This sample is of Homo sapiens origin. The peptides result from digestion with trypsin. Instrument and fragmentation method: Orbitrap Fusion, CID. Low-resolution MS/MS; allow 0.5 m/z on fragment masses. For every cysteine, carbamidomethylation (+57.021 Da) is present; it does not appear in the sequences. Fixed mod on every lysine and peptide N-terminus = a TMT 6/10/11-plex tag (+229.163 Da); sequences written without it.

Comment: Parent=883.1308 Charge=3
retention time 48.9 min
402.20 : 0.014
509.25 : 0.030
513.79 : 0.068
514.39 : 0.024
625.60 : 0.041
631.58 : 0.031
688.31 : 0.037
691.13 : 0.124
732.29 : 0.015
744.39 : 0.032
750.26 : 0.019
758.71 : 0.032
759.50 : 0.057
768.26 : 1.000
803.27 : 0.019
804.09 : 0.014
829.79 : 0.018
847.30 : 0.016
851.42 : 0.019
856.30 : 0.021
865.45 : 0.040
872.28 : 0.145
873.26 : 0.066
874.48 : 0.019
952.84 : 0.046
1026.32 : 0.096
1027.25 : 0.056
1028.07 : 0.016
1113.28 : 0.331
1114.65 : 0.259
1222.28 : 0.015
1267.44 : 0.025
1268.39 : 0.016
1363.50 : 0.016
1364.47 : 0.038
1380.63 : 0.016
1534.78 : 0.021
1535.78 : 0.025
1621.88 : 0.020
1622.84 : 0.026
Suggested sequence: GETGAVGAP[Oxidation]GAPGPP[Oxidation]GSP[Oxidation]GPAGPTGK (0.25) / GETGAVGAP[Oxidation]GAP[Oxidation]GPPGSP[Oxidation]GPAGPTGK (0.10) / something unlisted (0.65)
Labelled peaks (first sequence):
402.20 : 0.014 <?>
509.25 : 0.030 <?>
513.79 : 0.068 <y9 2+>
514.39 : 0.024 <?>
625.60 : 0.041 <?>
631.58 : 0.031 <?>
688.31 : 0.037 <y5>
691.13 : 0.124 <y13 2+>
732.29 : 0.015 <?>
744.39 : 0.032 <b6>
750.26 : 0.019 <?>
758.71 : 0.032 <?>
759.50 : 0.057 <?>
768.26 : 1.000 <y15 2+ or b16 2+>
803.27 : 0.019 <?>
804.09 : 0.014 <?>
829.79 : 0.018 <?>
847.30 : 0.016 <?>
851.42 : 0.019 <?>
856.30 : 0.021 <y7>
865.45 : 0.040 <?>
872.28 : 0.145 <b8>
873.26 : 0.066 <b8 isotope>
874.48 : 0.019 <?>
952.84 : 0.046 <y20 2+>
1026.32 : 0.096 <y9>
1027.25 : 0.056 <y9 isotope>
1028.07 : 0.016 <?>
1113.28 : 0.331 <y10 or b11>
1114.65 : 0.259 <?>
1222.28 : 0.015 <?>
1267.44 : 0.025 <b13>
1268.39 : 0.016 <b13 isotope>
1363.50 : 0.016 <?>
1364.47 : 0.038 <b14>
1380.63 : 0.016 <y13>
1534.78 : 0.021 <?>
1535.78 : 0.025 <?>
1621.88 : 0.020 <b17>
1622.84 : 0.026 <?>